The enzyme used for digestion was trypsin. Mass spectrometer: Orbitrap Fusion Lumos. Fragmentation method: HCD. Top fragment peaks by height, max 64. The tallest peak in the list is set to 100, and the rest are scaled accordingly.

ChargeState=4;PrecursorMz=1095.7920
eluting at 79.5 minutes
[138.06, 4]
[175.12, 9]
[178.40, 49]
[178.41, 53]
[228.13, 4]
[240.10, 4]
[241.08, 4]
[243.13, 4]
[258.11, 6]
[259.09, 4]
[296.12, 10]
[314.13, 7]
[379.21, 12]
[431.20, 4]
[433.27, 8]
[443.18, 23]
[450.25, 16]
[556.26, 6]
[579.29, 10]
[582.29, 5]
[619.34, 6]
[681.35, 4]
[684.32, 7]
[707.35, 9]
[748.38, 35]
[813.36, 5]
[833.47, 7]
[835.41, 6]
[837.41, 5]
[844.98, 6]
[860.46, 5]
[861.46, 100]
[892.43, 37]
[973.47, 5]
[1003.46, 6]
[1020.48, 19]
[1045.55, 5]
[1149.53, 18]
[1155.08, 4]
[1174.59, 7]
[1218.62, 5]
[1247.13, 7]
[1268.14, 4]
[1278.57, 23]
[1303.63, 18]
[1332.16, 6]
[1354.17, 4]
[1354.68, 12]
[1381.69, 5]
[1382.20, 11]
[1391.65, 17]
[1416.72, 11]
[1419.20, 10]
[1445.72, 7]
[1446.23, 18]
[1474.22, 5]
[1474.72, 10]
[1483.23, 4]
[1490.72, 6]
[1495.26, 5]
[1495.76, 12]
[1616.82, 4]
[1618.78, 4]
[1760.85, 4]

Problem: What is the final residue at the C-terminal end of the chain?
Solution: Arginine (R)

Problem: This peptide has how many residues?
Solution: It contains 36 residues.

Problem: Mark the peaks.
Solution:
b5	861.46
y8	892.43
b4	748.38
y11	1278.57
internal PSEE	443.18
y9	1020.48
y10	1149.53
b9	1303.63
b23(2+) isotope	1446.23
y12	1391.65
y4	450.25
y24(2+) isotope	1354.68
b24(2+) isotope	1495.76
y3	379.21
b10	1416.72
b22(2+) isotope	1382.20
internal PSE-H2O	296.12
y26-NH3(2+) isotope	1474.72
y5	579.29
y1	175.12
y6	707.35
b1	433.27
internal PSE	314.13
internal PSEELQ	684.32
b23(2+)	1445.72
b8	1174.59
a5	833.47
b3	619.34
y7	835.41
b21(2+)	1332.16
y9-NH3	1003.46
internal QE	258.11
y13	1490.72
internal PSEEL	556.26
b7	1045.55
y34(4+)	973.47
internal PQEVQ	582.29
y26-NH3(2+)	1474.22
b24(2+)	1495.26
b22(2+)	1381.69
y24(2+)	1354.17
y14	1618.78
internal QE-H2O	240.10
internal VQ	228.13
internal EE	259.09
b13	1760.85
internal EL	243.13
internal PQEVQV	681.35
internal EE-H2O	241.08
b18(2+)	1155.08

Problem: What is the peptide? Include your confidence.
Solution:
1. [+304.2071]-QGEELPSEELQESQGLLHPQEVQVLEEQGQQEAGFR (secure, 99%)